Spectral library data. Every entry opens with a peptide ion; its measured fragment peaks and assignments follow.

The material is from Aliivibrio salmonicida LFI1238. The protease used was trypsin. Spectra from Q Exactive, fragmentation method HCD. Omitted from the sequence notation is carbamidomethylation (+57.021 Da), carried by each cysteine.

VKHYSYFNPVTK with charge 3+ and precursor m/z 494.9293
110.072 100 imm. H
120.081 86 imm. F
129.102 56 y(1)-H2O
130.086 22 y(1)-NH3
136.076 99 imm. Y
143.118 12
147.113 28 y(1)
169.133 20 int PV-CO
175.119 18
197.128 13 int PV
201.123 6 int VT
222.644 21 y(4)^2
223.108 12 int YS-CO
225.098 7
230.150 14 y(2)-H2O
231.124 15
248.160 50 y(2)
251.102 6 int YS
262.119 8 int FN
262.639 9
273.134 8 int HY-CO
290.161 16
298.176 14 int PVT
301.129 13 int HY
308.171 14
311.171 8 int NPV
347.228 7 y(3)
375.700 10
400.214 21
409.219 28
444.281 53 y(4)
449.234 14
476.753 6
520.254 7 b(8)^2
522.303 6
558.324 15 y(5)
593.340 13
680.372 37
705.393 11 y(6)
778.388 6 b(6)
Estimated confidence: very high

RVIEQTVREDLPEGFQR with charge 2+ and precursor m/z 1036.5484
175.119 13 y(1)
211.155 4
498.303 12 b(4)
507.267 29 y(4)
613.827 6 b(10)^2
617.311 5
733.361 9 y(6)
780.875 5
828.433 4 y(7)-H2O
829.422 4 y(7)-NH3
835.455 4
846.446 64 y(7)
940.559 4
949.489 8 b(16)^2
949.990 11 y(16)-NH3^2
958.497 42 y(16)^2
961.473 9 y(8)
982.579 6 b(8)
998.022 7
1006.028 6
1006.530 26
1007.031 37
1014.537 9
1015.037 14
1015.537 30
1019.033 10
1019.528 17
1027.542 29 parent-H2O^2
1028.038 100 parent-NH3^2
1111.625 4 b(9)
1128.651 4
1137.573 3
1184.629 5
1209.623 16 b(10)-NH3
1226.648 24 b(10)
1548.802 4 b(13)-NH3
1560.747 5
1561.745 6
1565.827 5 b(13)
1566.834 7 b(13) M+1
Estimated confidence: very high